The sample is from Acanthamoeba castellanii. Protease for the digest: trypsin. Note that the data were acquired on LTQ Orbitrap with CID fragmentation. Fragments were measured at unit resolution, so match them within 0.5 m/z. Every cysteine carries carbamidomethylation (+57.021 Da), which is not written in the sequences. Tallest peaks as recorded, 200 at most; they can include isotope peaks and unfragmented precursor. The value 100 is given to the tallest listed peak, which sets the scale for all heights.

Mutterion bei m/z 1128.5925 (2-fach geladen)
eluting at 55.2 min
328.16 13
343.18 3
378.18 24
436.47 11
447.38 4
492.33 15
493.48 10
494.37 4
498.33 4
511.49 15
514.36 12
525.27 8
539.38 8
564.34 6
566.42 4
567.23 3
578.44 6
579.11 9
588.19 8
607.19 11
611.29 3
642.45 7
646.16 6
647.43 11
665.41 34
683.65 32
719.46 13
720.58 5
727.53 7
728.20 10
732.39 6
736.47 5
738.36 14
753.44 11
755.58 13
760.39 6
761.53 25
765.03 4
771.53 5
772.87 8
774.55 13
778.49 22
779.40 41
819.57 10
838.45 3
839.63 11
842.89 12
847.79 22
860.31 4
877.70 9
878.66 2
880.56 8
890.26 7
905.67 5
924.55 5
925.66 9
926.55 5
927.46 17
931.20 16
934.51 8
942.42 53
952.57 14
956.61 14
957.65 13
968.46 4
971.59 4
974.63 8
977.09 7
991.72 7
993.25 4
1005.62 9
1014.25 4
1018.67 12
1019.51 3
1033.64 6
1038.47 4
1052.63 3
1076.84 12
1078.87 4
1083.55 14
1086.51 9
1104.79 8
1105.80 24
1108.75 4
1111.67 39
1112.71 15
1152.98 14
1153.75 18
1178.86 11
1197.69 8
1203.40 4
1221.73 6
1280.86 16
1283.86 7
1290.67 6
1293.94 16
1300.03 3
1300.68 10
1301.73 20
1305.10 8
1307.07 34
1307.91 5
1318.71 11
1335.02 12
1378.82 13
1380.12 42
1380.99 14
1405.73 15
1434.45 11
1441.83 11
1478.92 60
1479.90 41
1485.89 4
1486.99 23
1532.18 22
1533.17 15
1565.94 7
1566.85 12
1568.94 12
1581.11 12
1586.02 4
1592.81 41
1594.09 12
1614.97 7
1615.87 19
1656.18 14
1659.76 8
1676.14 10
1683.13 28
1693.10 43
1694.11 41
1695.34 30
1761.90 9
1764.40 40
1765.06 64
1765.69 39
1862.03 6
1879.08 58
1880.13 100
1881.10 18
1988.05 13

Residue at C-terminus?
Phenylalanine, symbol F.

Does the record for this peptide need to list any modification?
None.

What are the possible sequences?
TVIDNVEGKPVQVVLTADPDF (99%)

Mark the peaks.
* 1478.92 = b14+
* 1879.08 = b18+
* 1693.10 = b16+
* 1479.90 = b14+ iso1
* 1694.11 = b16+ iso1
* 665.41 = y6+
* 378.18 = y3+
* 778.49 = y7+
* 1280.86 = b12+
* 956.61 = b9+
* 647.43 = y6-H2O+
* 753.44 = b7-H2O+
* 1300.68 = y12+
* 525.27 = b5-H2O+
* 1104.79 = y10+
* 1283.86 = y12-NH3+
* 1614.97 = y15+
* 642.45 = b6+
* 760.39 = y7-H2O+
* 1862.03 = b18-NH3+
* 564.34 = y5+
* 771.53 = b7+
* 1485.89 = y14+

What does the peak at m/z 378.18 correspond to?
The peak at m/z 378.18 is the ion y3+, which here means the last 3 residues (PDF), charge 1+.

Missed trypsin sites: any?
No.

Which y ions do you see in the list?
y3, y5, y6, y7, y10, y12, y14 and y15.

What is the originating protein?
Inosineuridine preferring nucleoside hydrolase family protein (ACA1_101060, L8GG65), residues 306 to 326.